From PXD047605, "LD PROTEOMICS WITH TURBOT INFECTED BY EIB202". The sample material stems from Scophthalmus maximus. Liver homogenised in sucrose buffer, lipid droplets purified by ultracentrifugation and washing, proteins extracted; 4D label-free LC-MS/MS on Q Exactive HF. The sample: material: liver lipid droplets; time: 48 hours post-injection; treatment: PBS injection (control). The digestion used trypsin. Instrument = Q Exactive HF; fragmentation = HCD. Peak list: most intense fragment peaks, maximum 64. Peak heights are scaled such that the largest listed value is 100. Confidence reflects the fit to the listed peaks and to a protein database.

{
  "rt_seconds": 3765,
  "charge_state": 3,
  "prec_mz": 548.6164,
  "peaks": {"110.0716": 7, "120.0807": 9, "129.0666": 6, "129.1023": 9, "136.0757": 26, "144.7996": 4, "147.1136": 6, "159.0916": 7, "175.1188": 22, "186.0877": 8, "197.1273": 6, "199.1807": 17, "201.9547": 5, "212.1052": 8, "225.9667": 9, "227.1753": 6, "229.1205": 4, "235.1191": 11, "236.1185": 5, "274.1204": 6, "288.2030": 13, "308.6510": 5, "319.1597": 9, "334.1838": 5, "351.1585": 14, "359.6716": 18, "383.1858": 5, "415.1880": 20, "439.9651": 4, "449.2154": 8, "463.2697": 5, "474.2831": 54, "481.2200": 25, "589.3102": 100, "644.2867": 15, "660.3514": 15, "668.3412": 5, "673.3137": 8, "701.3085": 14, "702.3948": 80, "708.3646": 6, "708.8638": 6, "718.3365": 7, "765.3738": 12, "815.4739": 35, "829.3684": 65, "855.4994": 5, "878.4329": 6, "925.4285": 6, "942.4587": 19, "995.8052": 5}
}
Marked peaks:
175.12,y1 +R
288.20,y2 +L
474.28,y3 +W
589.31,y4 +D
702.39,y5 +L
815.47,y6 +L
235.12,b2 +PH
334.18,b3 +V
481.22,b4 +M[Oxidation]
644.29,b5 +Y
701.31,b6 +G
351.16,b6 2+
829.37,b7 +Q
415.19,b7 2+
942.46,b8 +L
463.27,y7-H2O 2+
765.37,b7-CH4SO
925.43,b8-NH3
673.31,a6
186.09,GQ internal
199.18,LL-CO internal
227.18,LL internal
229.12,LD internal
110.07,immonium H
136.08,immonium Y
159.09,immonium W
Best candidate: PHVM[Oxidation]YGQLLDWLR - 99%
Mods: oxidation on M4 | Molecular formula: C76H114N20O19S | Precursor mass error: -1.0 ppm | Matched intensity: 77% | Bond coverage: 11 of 12 | Observed mass: 1642.827 Da